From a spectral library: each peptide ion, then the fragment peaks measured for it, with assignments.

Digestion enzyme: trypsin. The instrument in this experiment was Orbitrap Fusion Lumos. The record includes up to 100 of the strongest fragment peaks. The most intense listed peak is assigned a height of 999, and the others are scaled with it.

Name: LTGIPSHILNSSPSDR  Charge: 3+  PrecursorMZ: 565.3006
* (104.05, 24)
* (106.05, 14)
* (110.07, 114) imm H
* (112.09, 10) imm R-NH3
* (125.11, 36)
* (129.10, 24)
* (141.07, 20) int. TG-H2O
* (142.12, 109)
* (143.12, 64)
* (147.11, 19)
* (152.11, 53)
* (157.10, 10) int. PS-CO
* (158.09, 10) y1-NH3+
* (159.08, 33) int. TG
* (163.08, 11)
* (169.13, 30)
* (175.12, 154) y1+
* (178.21, 17)
* (183.15, 10)
* (185.09, 15) int. PS
* (187.07, 23)
* (187.14, 223) a2+
* (197.13, 54) b2-H2O+
* (215.14, 154) b2+
* (223.16, 36) int. HI-CO
* (225.10, 23) int. SH
* (237.62, 16) y4++
* (251.15, 33) int. HI
* (253.09, 15)
* (254.15, 247) b3-H2O+
* (259.14, 12)
* (268.09, 12)
* (272.16, 57) b3+
* (278.19, 15)
* (304.14, 76) int. PSH-H2O
* (321.18, 30)
* (322.15, 159) int. PSH
* (338.18, 24) int. SHI
* (339.24, 25)
* (344.70, 11)
* (357.25, 122) a4+
* (363.20, 259)
* (366.18, 36)
* (377.18, 11) y3+
* (385.24, 21) b4+
* (407.24, 49)
* (417.23, 19)
* (435.24, 143) int. IPSH
* (457.21, 33) y4-NH3+
* (474.23, 166) y4+
* (478.22, 14)
* (479.26, 12)
* (492.26, 24)
* (505.22, 13)
* (521.24, 11)
* (547.25, 26)
* (548.23, 40)
* (548.32, 79) int. PSHIL
* (553.37, 17)
* (561.26, 103) y5+
* (598.29, 17)
* (603.29, 20)
* (605.34, 32)
* (606.80, 52) y11++
* (611.80, 19)
* (646.32, 45) y12-H2O++
* (648.29, 127) y6+
* (656.32, 61)
* (662.36, 28) int. PSHILN
* (678.40, 13)
* (680.33, 27)
* (682.33, 37)
* (706.38, 40) b7+
* (711.88, 10)
* (712.37, 17)
* (731.87, 11) y14-NH3++
* (732.38, 15)
* (745.31, 13) y7-NH3+
* (749.40, 13)
* (762.33, 295) y7+
* (781.89, 12) y15-H2O++
* (810.38, 17)
* (811.37, 36)
* (818.40, 12)
* (819.44, 13)
* (857.41, 12) y8-H2O+
* (858.39, 20) y8-NH3+
* (875.42, 720) y8+
* (886.40, 18)
* (942.41, 33)
* (988.50, 336) y9+
* (1125.56, 274) y10+
* (1125.57, 63)
* (1135.53, 24)
* (1192.57, 52)
* (1212.59, 63) y11+
* (1292.63, 96) y12-NH3+
* (1309.65, 999) y12+
* (1479.75, 148) y14+
* (1580.80, 184) y15+
Posterior probability: 0.99

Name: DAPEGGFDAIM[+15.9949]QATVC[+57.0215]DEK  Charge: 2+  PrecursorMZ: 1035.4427
* (102.06, 128) imm E
* (118.52, 119)
* (126.97, 126)
* (129.10, 209) y1-H2O+
* (136.32, 148)
* (147.11, 222) y1+
* (152.21, 152)
* (154.52, 138)
* (195.03, 160)
* (199.11, 608)
* (227.10, 809)
* (246.37, 208)
* (255.67, 178)
* (255.95, 181)
* (258.14, 314) y2-H2O+
* (262.12, 239) int. GGF
* (276.15, 653) y2+
* (284.12, 494) b3+
* (390.24, 200)
* (391.18, 223) y3+
* (410.00, 189)
* (432.24, 234)
* (448.18, 261)
* (460.22, 287)
* (503.33, 219)
* (534.28, 287)
* (551.21, 999) y4+
* (557.23, 302)
* (586.23, 211)
* (589.35, 210)
* (603.24, 502) int. PEGGFD
* (650.28, 273) y5+
* (674.28, 406) b7+
* (751.33, 572) y6+
* (760.43, 195)
* (822.37, 510) y7+
* (851.46, 255)
* (933.41, 371)
* (934.40, 216)
* (971.37, 223)
* (1033.47, 696) y9-CH4SO+
* (1097.45, 450) y9+
* (1106.58, 195)
* (1332.62, 463) y12-CH4SO+
* (1940.32, 199)
Posterior probability: 0.99

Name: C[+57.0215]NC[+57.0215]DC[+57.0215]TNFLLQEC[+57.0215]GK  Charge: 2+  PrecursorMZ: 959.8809
* (101.07, 28) imm Q
* (116.02, 63)
* (120.08, 41) imm F
* (129.10, 181) y1-H2O+
* (130.09, 54) y1-NH3+
* (132.08, 38)
* (133.03, 28)
* (133.04, 496) a1+
* (139.05, 64)
* (144.01, 37)
* (147.11, 111) y1+
* (156.08, 50)
* (167.04, 41)
* (184.07, 152)
* (185.06, 27)
* (186.12, 94) y2-H2O+
* (204.13, 299) y2+
* (213.03, 54)
* (216.10, 49) int. TN
* (218.06, 34) int. C[+57.0215]G
* (230.06, 415)
* (236.07, 36)
* (241.03, 32)
* (241.08, 27)
* (242.15, 86) int. LQ
* (247.08, 33) a2+
* (258.05, 232) b2-NH3+
* (258.11, 84)
* (261.16, 38) int. FL
* (262.12, 50) int. NF
* (275.08, 564) b2+
* (276.06, 125)
* (290.08, 36) int. EC[+57.0215]
* (292.11, 83)
* (293.09, 41)
* (327.08, 182)
* (346.15, 75) y3-H2O+
* (347.14, 59) y3-NH3+
* (363.16, 94) int. TNF
* (364.16, 999) y3+
* (371.19, 70) int. LQE
* (373.21, 48)
* (375.20, 92) int. NFL
* (390.10, 66)
* (407.12, 45) a3+
* (418.08, 155) b3-NH3+
* (418.14, 72) int. QEC[+57.0215]
* (435.11, 246) b3+
* (436.09, 100) int. C[+57.0215]DC[+57.0215]
* (442.10, 143)
* (459.13, 69)
* (475.20, 372) y4-H2O+
* (488.29, 43) int. NFLL
* (491.15, 29) int. DC[+57.0215]TN
* (493.21, 667) y4+
* (516.09, 27)
* (523.20, 60) int. C[+57.0215]TNF
* (532.13, 54) b4-H2O+
* (533.11, 269) b4-NH3+
* (536.67, 29)
* (543.15, 26)
* (550.14, 271) b4+
* (567.17, 53)
* (585.24, 54)
* (586.23, 38)
* (602.13, 38)
* (603.25, 206) y5-H2O+
* (604.24, 682) y5-NH3+
* (610.23, 27)
* (619.26, 27)
* (621.26, 574) y5+
* (633.17, 38)
* (638.22, 76)
* (651.18, 33)
* (685.17, 52)
* (693.14, 42) b5-NH3+
* (699.31, 61)
* (702.20, 37)
* (703.18, 45)
* (734.35, 895) y6+
* (751.31, 40)
* (781.23, 46)
* (798.26, 36)
* (830.40, 46) y7-NH3+
* (847.43, 483) y7+
* (894.31, 33)
* (895.28, 29)
* (908.22, 44) b7-NH3+
* (916.32, 29)
* (994.50, 290) y8+
* (1027.32, 26)
* (1055.31, 191) b8-NH3+
* (1072.31, 35) b8+
* (1092.53, 26)
* (1108.54, 256) y9+
* (1169.36, 26)
* (1209.59, 165) y10+
* (1369.63, 103) y11+
* (1484.64, 45) y12+
* (1485.66, 28)
Posterior probability: 0.99

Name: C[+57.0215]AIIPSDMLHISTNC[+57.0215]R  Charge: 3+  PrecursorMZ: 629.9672
* (102.74, 13)
* (104.91, 12)
* (110.07, 42) imm H
* (112.10, 11)
* (113.07, 45)
* (113.25, 11)
* (116.23, 10)
* (120.08, 14)
* (133.04, 54) a1+
* (141.07, 48)
* (157.13, 21) int. AI-CO
* (175.12, 51) y1+
* (185.13, 15) int. AI
* (185.16, 31)
* (187.05, 36)
* (199.18, 46)
* (204.08, 305) a2+
* (213.16, 36)
* (214.06, 15) b2-H2O+
* (223.15, 23) int. LH-CO
* (232.07, 430) b2+
* (251.15, 28) int. LH
* (265.36, 18)
* (268.94, 15)
* (277.22, 16)
* (284.20, 24)
* (300.12, 125) int. PSD
* (317.16, 63) a3+
* (327.15, 20) b3-H2O+
* (343.16, 26)
* (345.16, 464) b3+
* (345.21, 25)
* (355.16, 25)
* (382.19, 23) int. MLH
* (403.16, 24)
* (413.21, 17)
* (431.16, 90) int. PSDM
* (467.37, 18)
* (477.56, 24)
* (516.25, 39)
* (543.00, 18)
* (544.24, 76) int. PSDML
* (550.24, 38) y4+
* (612.34, 25)
* (624.30, 41)
* (637.27, 385) y5+
* (653.31, 45)
* (681.30, 144) int. PSDMLH
* (716.82, 87)
* (750.36, 319) y6+
* (794.38, 82)
* (863.43, 53)
* (887.41, 469) y7+
* (1000.50, 115) y8+
* (1020.53, 21)
* (1047.55, 57)
* (1131.54, 41) y9+
* (1333.60, 139) y11+
* (1334.63, 28)
* (1412.64, 65) y12-H2O+
* (1430.65, 999) y12+
* (1543.73, 188) y13+
Posterior probability: 0.99

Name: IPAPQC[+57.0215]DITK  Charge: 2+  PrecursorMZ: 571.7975
* (101.07, 15) imm Q
* (102.05, 22)
* (110.07, 73)
* (112.09, 39)
* (115.09, 29)
* (116.07, 26)
* (120.08, 83)
* (128.72, 16)
* (129.10, 96) y1-H2O+
* (130.09, 29) y1-NH3+
* (136.08, 171)
* (140.08, 27)
* (141.10, 111)
* (143.60, 25)
* (147.11, 68) y1+
* (153.06, 17)
* (157.11, 111)
* (158.09, 39)
* (166.06, 32)
* (169.10, 108)
* (171.08, 25)
* (173.13, 41)
* (175.12, 484)
* (178.22, 45)
* (183.15, 52) a2+
* (185.06, 31)
* (199.18, 24)
* (203.07, 42)
* (207.12, 27)
* (209.10, 32)
* (211.14, 88) b2+
* (226.12, 50)
* (235.12, 142)
* (244.17, 25)
* (248.16, 31) y2+
* (267.15, 54)
* (271.18, 73)
* (276.16, 28)
* (282.18, 61) b3+
* (288.20, 20)
* (292.13, 32)
* (296.15, 25)
* (303.21, 601)
* (361.24, 25) y3+
* (384.26, 19)
* (386.15, 23) int. PQC[+57.0215]
* (401.29, 111)
* (414.21, 48)
* (418.24, 89)
* (438.19, 24)
* (465.17, 36)
* (466.18, 47)
* (494.90, 26)
* (501.17, 60) int. PQC[+57.0215]D
* (515.25, 172) y9++
* (537.21, 42)
* (542.80, 54)
* (555.30, 38)
* (563.32, 54)
* (563.81, 999)
* (565.31, 416)
* (600.31, 57)
* (602.26, 29)
* (614.33, 35)
* (624.29, 27)
* (630.25, 31)
* (636.30, 58) y5+
* (664.38, 194)
* (670.28, 21)
* (685.28, 22)
* (692.83, 21)
* (696.24, 78)
* (698.25, 30)
* (715.37, 34)
* (726.34, 44)
* (730.44, 78)
* (743.37, 349)
* (764.36, 31) y6+
* (765.42, 52)
* (766.43, 73)
* (769.31, 30)
* (782.34, 31) b7+
* (828.45, 48)
* (832.31, 77)
* (839.42, 78)
* (852.45, 31)
* (853.46, 46)
* (856.28, 24)
* (856.45, 277)
* (859.33, 31)
* (859.48, 92)
* (860.31, 38)
* (861.41, 932) y7+
* (932.45, 282) y8+
* (941.54, 172)
* (969.54, 232)
* (970.52, 31)
* (987.54, 228)
* (1029.50, 77) y9+
* (1084.60, 122)
Posterior probability: 0.99